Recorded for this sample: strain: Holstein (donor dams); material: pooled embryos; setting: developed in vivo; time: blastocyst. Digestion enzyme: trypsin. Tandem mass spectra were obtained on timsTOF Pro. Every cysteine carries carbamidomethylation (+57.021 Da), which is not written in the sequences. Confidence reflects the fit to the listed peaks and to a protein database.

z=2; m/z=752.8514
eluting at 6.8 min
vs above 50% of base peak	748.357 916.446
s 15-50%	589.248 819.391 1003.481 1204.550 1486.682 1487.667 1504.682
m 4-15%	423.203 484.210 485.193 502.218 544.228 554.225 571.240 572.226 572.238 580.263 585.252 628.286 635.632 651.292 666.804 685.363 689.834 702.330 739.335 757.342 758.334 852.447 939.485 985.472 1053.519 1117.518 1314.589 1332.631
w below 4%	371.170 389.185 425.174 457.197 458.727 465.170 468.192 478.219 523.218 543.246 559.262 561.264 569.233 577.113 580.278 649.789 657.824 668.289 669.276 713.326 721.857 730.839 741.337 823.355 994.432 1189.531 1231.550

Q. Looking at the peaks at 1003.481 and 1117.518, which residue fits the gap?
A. They sit 114.037 apart, and that matches asparagine (N) (residue mass 114.043).

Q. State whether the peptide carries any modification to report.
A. Yes, as follows: oxidation on M13.

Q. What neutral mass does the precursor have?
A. That works out to 1503.688 Da: (m/z − 1.00728) × 2.

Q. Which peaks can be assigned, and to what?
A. y10(2+) (458.727), b5-18 (484.210), b5-17 (485.193), b5 (502.218), y12(2+) (559.262), b6-18 (571.240), b6-17 (572.226), y6 (580.278), b6 (589.248), y14(2+) (666.804), b7-18 (668.289), b7-17 (669.276), y15(2+) (702.330), b8-18 (739.335), y8 (748.357), b8 (757.342), y9 (819.391), y10-64 (852.447), y10 (916.446), y11-64 (939.485), y11-18 (985.472), b11-18 (994.432), y11 (1003.481), y12-64 (1053.519), y12 (1117.518), y13 (1204.550), y14-18 (1314.589), y14 (1332.631), parent (1504.682)

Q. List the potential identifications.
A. TAQSNSPAPASAM[Oxidation]AGK
Reliability: 0.99